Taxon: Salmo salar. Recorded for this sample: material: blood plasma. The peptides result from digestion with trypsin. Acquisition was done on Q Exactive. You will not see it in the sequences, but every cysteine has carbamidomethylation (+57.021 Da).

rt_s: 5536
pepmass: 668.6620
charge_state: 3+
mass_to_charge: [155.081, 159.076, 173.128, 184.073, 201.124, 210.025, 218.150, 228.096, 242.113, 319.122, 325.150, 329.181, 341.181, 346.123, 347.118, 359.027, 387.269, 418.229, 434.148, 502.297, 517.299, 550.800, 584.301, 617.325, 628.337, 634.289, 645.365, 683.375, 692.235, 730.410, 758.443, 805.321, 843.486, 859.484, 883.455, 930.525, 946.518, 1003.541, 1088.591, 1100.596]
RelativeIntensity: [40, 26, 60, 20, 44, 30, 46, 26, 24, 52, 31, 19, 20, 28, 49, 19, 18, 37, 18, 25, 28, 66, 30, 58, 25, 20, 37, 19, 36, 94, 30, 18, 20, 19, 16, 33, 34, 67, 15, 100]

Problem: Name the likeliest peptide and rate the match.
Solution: CWSEELVPGSTIQVAEAK [99%]

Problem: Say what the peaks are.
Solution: int(PG) (155.081); y2-NH3 (201.124); y2 (218.150); int(PGS) (242.113); a2 (319.122); y3-H2O (329.181); int(VPGS) (341.181); int(SEE) (346.123); b2 (347.118); y4 (418.229); b3 (434.148); y5 (517.299); y11²⁺ (550.800); int(PGSTIQ) (584.301); y6-NH3 (628.337); y6 (645.365); b5 (692.235); y7 (758.443); b6 (805.321); y8 (859.484); y9 (946.518); y10 (1003.541); y11 (1100.596)

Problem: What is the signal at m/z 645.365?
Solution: m/z 645.365 is due to y6, that is, the last 6 residues (QVAEAK), charge 1+.